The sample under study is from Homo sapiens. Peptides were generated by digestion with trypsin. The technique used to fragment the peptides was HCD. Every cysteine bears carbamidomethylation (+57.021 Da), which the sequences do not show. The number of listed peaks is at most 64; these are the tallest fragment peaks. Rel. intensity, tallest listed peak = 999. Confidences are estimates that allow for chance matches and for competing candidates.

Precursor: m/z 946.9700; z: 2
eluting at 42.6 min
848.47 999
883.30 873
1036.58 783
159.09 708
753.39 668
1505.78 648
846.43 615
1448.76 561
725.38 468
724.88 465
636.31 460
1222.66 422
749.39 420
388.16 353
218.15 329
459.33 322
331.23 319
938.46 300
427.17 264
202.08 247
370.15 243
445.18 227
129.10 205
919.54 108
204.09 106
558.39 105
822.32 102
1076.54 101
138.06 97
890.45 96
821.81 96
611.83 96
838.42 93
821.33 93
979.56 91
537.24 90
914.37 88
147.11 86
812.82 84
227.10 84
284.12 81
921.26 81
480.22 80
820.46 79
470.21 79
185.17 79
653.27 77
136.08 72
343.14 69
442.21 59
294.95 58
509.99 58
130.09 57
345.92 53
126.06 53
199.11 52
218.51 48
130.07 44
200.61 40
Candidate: NSWGPEWGSNGYVKIAK (confidence 0.99)
Elemental formula: C87H125N23O25 | Monoisotopic mass: 1891.9217 Da | Bond coverage: 11 of 16 | Source protein: Cathepsin L2 (CTSV, O60911) | Location: 301-317 | Taxon: Homo sapiens | Measured neutral mass: 1891.925 Da
What each peak is:
848.47 999 (n/a)
883.30 873 (n/a)
1036.58 783 (y10)
159.09 708 (Imm-W)
753.39 668 (y14++)
1505.78 648 (y14)
846.43 615 (y15++)
1448.76 561 (y13)
725.38 468 (y13++ iso1)
724.88 465 (y13++)
636.31 460 (n/a)
1222.66 422 (y11)
749.39 420 (n/a)
388.16 353 (b3)
218.15 329 (y2)
459.33 322 (y4)
331.23 319 (y3)
938.46 300 (prec-NH3++)
427.17 264 (b4-H2O)
202.08 247 (b2)
370.15 243 (b3-H2O)
445.18 227 (b4)
129.10 205 (y1-H2O)
919.54 108 (n/a)
204.09 106 (n/a)
558.39 105 (y5)
822.32 102 (n/a)
1076.54 101 (n/a)
138.06 97 (n/a)
890.45 96 (n/a)
821.81 96 (n/a)
611.83 96 (y11++)
838.42 93 (n/a)
821.33 93 (n/a)
979.56 91 (y9)
537.24 90 (n/a)
914.37 88 (b8)
147.11 86 (y1)
812.82 84 (n/a)
227.10 84 (internal-PE)
284.12 81 (internal-GPE)
921.26 81 (n/a)
480.22 80 (n/a)
820.46 79 (n/a)
470.21 79 (internal-WGPE)
185.17 79 (n/a)
653.27 77 (b6-H2O)
136.08 72 (Imm-Y)
343.14 69 (n/a)
442.21 59 (n/a)
294.95 58 (n/a)
509.99 58 (n/a)
130.09 57 (y1-NH3)
345.92 53 (n/a)
126.06 53 (n/a)
199.11 52 (internal-PE-CO)
218.51 48 (n/a)
130.07 44 (n/a)
200.61 40 (n/a)